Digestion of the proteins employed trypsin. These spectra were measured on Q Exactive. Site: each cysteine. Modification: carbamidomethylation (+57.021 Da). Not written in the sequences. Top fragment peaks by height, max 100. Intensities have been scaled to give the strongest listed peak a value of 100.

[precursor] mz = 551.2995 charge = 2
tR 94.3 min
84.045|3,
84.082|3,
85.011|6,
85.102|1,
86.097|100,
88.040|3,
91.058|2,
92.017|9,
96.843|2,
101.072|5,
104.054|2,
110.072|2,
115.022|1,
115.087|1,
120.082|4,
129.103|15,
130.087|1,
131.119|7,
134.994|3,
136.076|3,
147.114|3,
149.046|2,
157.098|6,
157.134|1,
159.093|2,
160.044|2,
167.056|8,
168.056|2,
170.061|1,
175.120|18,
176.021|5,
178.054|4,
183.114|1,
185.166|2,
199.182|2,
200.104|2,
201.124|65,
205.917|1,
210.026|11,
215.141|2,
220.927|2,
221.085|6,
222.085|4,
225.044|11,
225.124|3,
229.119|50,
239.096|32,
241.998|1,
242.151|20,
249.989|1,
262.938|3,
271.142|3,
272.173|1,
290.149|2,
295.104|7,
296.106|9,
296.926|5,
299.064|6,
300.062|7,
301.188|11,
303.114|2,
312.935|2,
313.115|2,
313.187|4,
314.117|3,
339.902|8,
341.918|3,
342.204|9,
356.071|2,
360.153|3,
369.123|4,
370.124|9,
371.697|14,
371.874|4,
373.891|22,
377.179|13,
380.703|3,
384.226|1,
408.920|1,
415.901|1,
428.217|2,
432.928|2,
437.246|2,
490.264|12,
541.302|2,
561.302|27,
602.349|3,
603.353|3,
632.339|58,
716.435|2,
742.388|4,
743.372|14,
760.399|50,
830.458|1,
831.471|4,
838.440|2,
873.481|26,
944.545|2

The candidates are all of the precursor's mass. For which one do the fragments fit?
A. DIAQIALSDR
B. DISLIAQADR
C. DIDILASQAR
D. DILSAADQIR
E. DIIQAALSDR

(E)

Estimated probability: 99%
Peak identities:
175.12 → y1
290.15 → y2
377.18 → y3
490.26 → y4
561.30 → y5
632.34 → y6
760.40 → y7
380.70 → y7++
873.48 → y8
437.25 → y8++
229.12 → b2
342.20 → b3
541.30 → b5
360.15 → y3-NH3
742.39 → y7-H2O
743.37 → y7-NH3
371.70 → y7-H2O++
88.04 → a1
201.12 → a2
200.10 → internal QA
242.15 → internal IQ
271.14 → internal QAA
313.19 → internal IQA
384.23 → internal IQAA
84.05 → Imm-Q-NH3
86.10 → Imm-L/I
101.07 → Imm-Q